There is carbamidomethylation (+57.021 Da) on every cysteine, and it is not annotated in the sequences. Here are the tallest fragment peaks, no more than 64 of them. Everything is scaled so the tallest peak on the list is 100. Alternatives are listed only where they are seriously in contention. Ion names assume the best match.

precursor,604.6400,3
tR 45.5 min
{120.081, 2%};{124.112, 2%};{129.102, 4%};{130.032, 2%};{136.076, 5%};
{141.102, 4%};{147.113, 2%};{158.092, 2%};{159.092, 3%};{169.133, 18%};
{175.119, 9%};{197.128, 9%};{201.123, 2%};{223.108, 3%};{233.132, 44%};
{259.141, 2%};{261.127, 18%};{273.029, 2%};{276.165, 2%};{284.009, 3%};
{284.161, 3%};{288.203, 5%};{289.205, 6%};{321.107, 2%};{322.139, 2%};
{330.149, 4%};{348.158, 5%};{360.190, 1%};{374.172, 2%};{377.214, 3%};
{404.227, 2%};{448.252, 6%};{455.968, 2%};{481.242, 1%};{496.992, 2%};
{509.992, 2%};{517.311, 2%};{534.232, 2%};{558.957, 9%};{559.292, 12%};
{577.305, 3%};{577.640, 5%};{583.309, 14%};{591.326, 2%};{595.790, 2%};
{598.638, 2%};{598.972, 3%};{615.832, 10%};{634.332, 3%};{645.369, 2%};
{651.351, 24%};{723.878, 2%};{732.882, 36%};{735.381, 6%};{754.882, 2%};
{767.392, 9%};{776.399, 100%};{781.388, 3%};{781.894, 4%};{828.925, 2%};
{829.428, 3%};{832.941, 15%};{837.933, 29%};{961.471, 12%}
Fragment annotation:
y1+ +R 175.119
y2+ +T 276.165
y3+ +T 377.214
y4+ +A 448.252
y5+ +W 634.332
y6+ +T 735.381
y8+ +PE 961.471
y8++ 481.242
y9++ +R 559.292
y10++ +L 615.832
y11++ +A 651.351
y12++ +Y 732.882
y13++ +S 776.399
y14++ +L 832.941
b2+ +M(ox)L 261.127
b3+ +S 348.158
y1-NH3+ 158.092
y2-NH3+ 259.141
y3-NH3+ 360.190
y12-H2O++ 723.878
y13-H2O++ 767.392
b2-CH4SO+ 197.128
b3-CH4SO+ 284.161
b3-H2O+ 330.149
a2+ 233.132
prec-CH4SO+++ 583.309
prec-H2O+++ 598.638
prec-NH3+++ 598.972
int(LS) 201.123
int(SYA) 322.139
imm(Y) 136.076
imm(W) 159.092
Proposed peptides:
1. M(ox)LSYALRPETWATTR - confident, 99%
Modified residues: oxidation on M1
Theoretical neutral mass: 1810.9036 Da
Matched intensity: 73%
Protein: Mitoguardin 2 (MIGA2, Q7L4E1)
Protein positions: 402-416
Neutral mass: 1810.898 Da
Stretches of unproven order: P8-E9

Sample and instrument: Sample source (organism): Homo sapiens. The technique used to fragment the peptides was HCD.